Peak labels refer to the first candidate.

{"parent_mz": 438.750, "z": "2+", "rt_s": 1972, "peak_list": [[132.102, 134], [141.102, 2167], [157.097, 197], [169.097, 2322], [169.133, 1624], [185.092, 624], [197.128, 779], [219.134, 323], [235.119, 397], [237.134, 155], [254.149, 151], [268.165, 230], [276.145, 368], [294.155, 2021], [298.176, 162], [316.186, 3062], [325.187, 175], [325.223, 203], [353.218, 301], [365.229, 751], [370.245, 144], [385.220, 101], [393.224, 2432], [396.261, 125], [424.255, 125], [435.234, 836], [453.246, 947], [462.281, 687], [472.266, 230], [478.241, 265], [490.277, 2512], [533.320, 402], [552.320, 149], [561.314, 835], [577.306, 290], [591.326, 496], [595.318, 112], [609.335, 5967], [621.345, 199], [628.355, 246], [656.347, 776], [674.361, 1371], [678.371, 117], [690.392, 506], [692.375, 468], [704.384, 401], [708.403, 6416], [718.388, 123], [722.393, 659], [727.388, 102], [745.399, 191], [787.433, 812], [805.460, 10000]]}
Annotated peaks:
mz,ion
132.102,y1
219.134,y2
316.186,y3
453.246,y4
609.335,y6
708.403,y7
805.460,y8
169.097,b2
268.165,b3
325.187,b4
424.255,b5
561.314,b6
745.399,b8
298.176,y3-H2O
435.234,y4-H2O
591.326,y6-H2O
690.392,y7-H2O
727.388,b8-H2O
141.102,a2
396.261,a5
533.320,a6
157.097,int. VG
169.133,int. PV-CO
185.092,int. PS
197.128,int. PV
235.119,int. HP
237.134,int. VH
254.149,int. PVG
294.155,int. GVH
353.218,int. PVGV
393.224,int. VGVH
490.277,int. PVGVH
Proposed sequence: APVGVHPSL
Match confidence: very strong, 99%
Chemical formula: C40H65N11O11 | Explained intensity: 85% | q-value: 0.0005 | Organism: Homo sapiens

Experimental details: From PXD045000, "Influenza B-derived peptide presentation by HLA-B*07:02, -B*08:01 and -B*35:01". Source organism: Homo sapiens. Sample details: strain: C1R.B*07:02; material: B-lymphoblastoid cells; genotype: transfected with HLA-B*07:02; treatment: uninfected; extract: HLA class I peptides immunopurified with W6/32 antibody; fraction: pool 3. The peptides were measured without protease digestion. Instrument | Q Exactive.